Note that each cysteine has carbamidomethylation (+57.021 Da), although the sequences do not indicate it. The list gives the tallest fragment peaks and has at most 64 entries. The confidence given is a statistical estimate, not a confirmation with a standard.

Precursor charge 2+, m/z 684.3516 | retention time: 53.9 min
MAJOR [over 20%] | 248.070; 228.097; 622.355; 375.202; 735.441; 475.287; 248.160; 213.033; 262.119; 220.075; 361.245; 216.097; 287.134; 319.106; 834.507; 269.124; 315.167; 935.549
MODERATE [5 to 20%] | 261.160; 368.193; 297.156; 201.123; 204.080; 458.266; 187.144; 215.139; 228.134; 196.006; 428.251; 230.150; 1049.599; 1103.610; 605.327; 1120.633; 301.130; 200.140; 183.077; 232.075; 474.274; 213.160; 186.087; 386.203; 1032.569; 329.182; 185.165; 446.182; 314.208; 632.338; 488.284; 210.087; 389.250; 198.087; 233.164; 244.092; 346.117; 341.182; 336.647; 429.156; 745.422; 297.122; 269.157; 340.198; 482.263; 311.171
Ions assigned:
185.165 → int. VI-CO
186.087 → int. AN
187.144 → int. LT-CO
198.087 → int. NT-H2O
200.140 → int. NL-CO
201.123 → int. TV
204.080 → int. CA-CO
213.160 → int. VI
215.139 → int. LT
216.097 → int. NT
220.075 → a2
228.134 → int. NL
230.150 → y2-H2O
232.075 → int. CA
233.164 → int. IF-CO
248.070 → b2
248.160 → y2
261.160 → int. IF
262.119 → int. FN
269.124 → int. ANT-H2O
287.134 → int. ANT
297.156 → int. NTV-H2O
311.171 → int. NLT-H2O
314.208 → int. TVI
315.167 → int. NTV
319.106 → b3
329.182 → int. NLT
346.117 → int. CAN
361.245 → y3
375.202 → int. IFN
386.203 → int. ANTV
428.251 → int. NTVI
474.274 → int. VIFN
475.287 → y4
488.284 → int. IFNL
605.327 → y5-NH3
622.355 → y5
735.441 → y6
834.507 → y7
935.549 → y8
1032.569 → y9-NH3
1049.599 → y9
1103.610 → y10-NH3
1120.633 → y10
Proposed sequence: SCANTVIFNLTK
Conf.: near certain
Mods: only the fixed ones | Precursor mass error: -2.1 ppm | Species: Leishmania mexicana

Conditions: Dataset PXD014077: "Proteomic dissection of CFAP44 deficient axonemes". Species: Leishmania mexicana MHOM/GT/2001/U1103. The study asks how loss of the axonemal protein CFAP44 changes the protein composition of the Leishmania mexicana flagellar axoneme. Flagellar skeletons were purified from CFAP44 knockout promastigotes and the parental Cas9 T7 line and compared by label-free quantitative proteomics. Experimental condition: strain: MHOM/GT/2001/U1103 Cas9 T7; material: flagellar skeletons (axonemes) of promastigotes; genotype: parental (Cas9 T7); extract: detergent- and salt-insoluble flagellar skeleton fraction. The enzyme used for digestion was trypsin. Acquired on Q Exactive with HCD.